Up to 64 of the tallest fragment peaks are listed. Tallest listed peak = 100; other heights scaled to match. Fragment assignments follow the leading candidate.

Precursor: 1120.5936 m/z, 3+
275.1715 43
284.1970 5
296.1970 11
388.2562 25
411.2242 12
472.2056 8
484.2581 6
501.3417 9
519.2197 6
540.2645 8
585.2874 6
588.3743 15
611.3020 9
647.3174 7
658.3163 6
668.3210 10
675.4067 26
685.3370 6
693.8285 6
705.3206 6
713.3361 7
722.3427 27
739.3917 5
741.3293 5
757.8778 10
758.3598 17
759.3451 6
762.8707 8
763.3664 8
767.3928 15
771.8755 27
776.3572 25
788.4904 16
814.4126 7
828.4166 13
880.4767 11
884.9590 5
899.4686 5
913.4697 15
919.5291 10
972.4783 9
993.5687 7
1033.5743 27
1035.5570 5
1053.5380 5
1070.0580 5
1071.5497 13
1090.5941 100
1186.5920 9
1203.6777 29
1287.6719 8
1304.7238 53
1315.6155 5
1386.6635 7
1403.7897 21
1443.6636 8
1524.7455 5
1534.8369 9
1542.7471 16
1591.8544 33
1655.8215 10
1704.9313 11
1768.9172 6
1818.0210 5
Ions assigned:
| m/z | ion |
|---|---|
| 275.1715 | y3 |
| 284.1970 | internal ILG |
| 296.1970 | internal PVV |
| 388.2562 | y4 |
| 411.2242 | internal PVVD |
| 501.3417 | y5 |
| 540.2645 | internal PVVDE |
| 588.3743 | y6 |
| 611.3020 | internal PVVDEA |
| 658.3163 | b12 2+ |
| 675.4067 | y7 |
| 693.8285 | b13 2+ |
| 705.3206 | b6 |
| 713.3361 | b14-H2O 2+ |
| 722.3427 | b14 2+ |
| 762.8707 | b15-H2O 2+ |
| 763.3664 | b15-NH3 2+ |
| 771.8755 | b15 2+ |
| 776.3572 | b7 |
| 788.4904 | y8 |
| 828.4166 | b16 2+ |
| 884.9590 | b17 2+ |
| 913.4697 | b18 2+ |
| 919.5291 | y9 |
| 972.4783 | b9 |
| 1033.5743 | y10 |
| 1053.5380 | b10-H2O |
| 1071.5497 | b10 |
| 1090.5941 | y11 |
| 1203.6777 | y12 |
| 1304.7238 | y13 |
| 1315.6155 | b12 |
| 1386.6635 | b13 |
| 1403.7897 | y14 |
| 1443.6636 | b14 |
| 1524.7455 | b15-H2O |
| 1534.8369 | y15 |
| 1542.7471 | b15 |
| 1591.8544 | y16 |
| 1655.8215 | b16 |
| 1704.9313 | y17 |
| 1768.9172 | b17 |
| 1818.0210 | y18 |
Ranked matches:
- EKGFDQAPVVDEAGVILGMVTLGNMLSSLLAGK, 99%
Modified residues: none
Calculated mass: 3358.7517 Da
Precursor error: +2.2 ppm
Species: Homo sapiens

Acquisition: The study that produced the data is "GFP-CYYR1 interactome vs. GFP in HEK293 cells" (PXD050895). The analysed material came from Homo sapiens. Sample conditions: strain: HEK293; material: cell lysate; extract: GFP-Trap affinity pull-down. The digestion used trypsin. MS instrument: Q Exactive HF-X | fragmentation: HCD.